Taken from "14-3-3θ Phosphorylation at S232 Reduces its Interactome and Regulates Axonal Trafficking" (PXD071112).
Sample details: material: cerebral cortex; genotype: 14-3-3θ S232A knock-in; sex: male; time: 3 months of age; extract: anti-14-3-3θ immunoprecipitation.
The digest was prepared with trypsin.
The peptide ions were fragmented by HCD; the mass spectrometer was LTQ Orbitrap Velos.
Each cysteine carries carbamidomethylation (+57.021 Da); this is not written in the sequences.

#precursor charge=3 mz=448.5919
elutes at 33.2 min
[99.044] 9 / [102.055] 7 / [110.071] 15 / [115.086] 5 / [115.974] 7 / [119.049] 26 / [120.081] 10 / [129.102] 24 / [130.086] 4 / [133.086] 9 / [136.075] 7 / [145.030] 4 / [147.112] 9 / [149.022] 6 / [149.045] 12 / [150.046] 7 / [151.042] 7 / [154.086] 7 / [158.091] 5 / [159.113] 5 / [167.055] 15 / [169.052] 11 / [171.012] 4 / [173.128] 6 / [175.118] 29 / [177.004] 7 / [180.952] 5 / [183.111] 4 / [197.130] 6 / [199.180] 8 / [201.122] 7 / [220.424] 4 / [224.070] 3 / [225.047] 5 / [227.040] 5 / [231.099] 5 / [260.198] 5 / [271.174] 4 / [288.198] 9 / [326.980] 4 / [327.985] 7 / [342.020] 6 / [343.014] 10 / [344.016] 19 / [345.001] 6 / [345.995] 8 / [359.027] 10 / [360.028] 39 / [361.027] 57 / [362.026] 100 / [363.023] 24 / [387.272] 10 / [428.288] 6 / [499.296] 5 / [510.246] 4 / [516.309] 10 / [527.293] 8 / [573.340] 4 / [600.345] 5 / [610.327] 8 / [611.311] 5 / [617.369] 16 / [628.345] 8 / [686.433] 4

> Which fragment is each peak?
102.055: imm E; 158.091: y1-NH3; 175.118: y1; 271.174: y2-NH3; 288.198: y2; 387.272: y3; 499.296: y4-NH3; 516.309: y4; 527.293: b4; 600.345: y5-NH3; 610.327: b5-H2O; 611.311: b5-NH3; 617.369: y5; 628.345: b5

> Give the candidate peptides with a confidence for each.
  QRLETVTEVIR, 0.99

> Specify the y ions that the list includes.
y1, y2, y3, y4 and y5.

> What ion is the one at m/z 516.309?
m/z 516.309, ion y4, the last 4 residues (EVIR), charge 1+.